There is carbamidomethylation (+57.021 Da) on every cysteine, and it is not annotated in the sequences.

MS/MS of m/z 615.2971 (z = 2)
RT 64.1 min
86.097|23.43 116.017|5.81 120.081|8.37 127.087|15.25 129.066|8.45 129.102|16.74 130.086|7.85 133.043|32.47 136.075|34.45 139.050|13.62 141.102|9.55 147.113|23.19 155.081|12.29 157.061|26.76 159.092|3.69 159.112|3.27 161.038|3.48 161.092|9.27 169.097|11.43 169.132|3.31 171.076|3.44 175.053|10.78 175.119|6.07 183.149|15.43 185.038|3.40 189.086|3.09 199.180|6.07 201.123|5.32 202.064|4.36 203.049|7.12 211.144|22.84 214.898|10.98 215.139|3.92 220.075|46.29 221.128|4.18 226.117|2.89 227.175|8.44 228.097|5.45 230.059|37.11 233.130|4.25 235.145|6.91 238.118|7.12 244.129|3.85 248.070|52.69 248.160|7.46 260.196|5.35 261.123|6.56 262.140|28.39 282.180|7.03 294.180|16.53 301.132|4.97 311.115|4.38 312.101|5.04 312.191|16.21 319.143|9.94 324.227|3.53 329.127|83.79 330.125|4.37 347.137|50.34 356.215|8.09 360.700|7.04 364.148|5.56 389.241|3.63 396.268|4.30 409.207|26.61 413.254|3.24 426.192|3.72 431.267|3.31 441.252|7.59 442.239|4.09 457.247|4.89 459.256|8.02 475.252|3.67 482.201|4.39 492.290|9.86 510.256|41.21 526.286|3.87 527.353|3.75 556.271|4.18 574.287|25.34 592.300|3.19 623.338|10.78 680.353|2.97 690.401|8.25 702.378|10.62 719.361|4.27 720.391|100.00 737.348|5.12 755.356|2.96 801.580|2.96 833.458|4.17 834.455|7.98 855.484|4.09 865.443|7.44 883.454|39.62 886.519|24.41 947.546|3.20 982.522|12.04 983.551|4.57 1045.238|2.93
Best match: CSVYPLTFDK
Confidence: 99%
Elemental formula: C56H84N12O17S | Monoisotopic mass: 1228.5798 Da | Precursor error: -0.1 ppm | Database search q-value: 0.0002
Matched peaks:
- immonium L/I, 86.097
- immonium F, 120.081
- y1-H2O, 129.102
- y1-NH3, 130.086
- a1, 133.043
- immonium Y, 136.075
- y1, 147.113
- int PL-CO, 183.149
- int PL, 211.144
- int LT, 215.139
- a2, 220.075
- b2-H2O, 230.059
- int YP-CO, 233.130
- y2-H2O, 244.129
- b2, 248.070
- int YP, 261.123
- y2, 262.140
- int PLT-H2O, 294.180
- int PLT, 312.191
- a3, 319.143
- b3-H2O, 329.127
- b3, 347.137
- y6²⁺, 360.700
- int TFD, 364.148
- y3, 409.207
- int PLTF, 459.256
- int YPLT, 475.252
- y4, 510.256
- int PLTFD, 574.287
- y5, 623.338
- y6-H2O, 702.378
- y6, 720.391
- y7-H2O, 865.443
- y7, 883.454
- y8, 982.522

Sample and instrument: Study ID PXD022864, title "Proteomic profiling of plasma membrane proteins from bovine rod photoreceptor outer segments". Species in the dataset: Bos taurus and Mus musculus. Experimental condition: material: retina serial section; section number: 5. Digest: trypsin. Tandem mass spectra were obtained on Q Exactive HF by means of HCD fragmentation.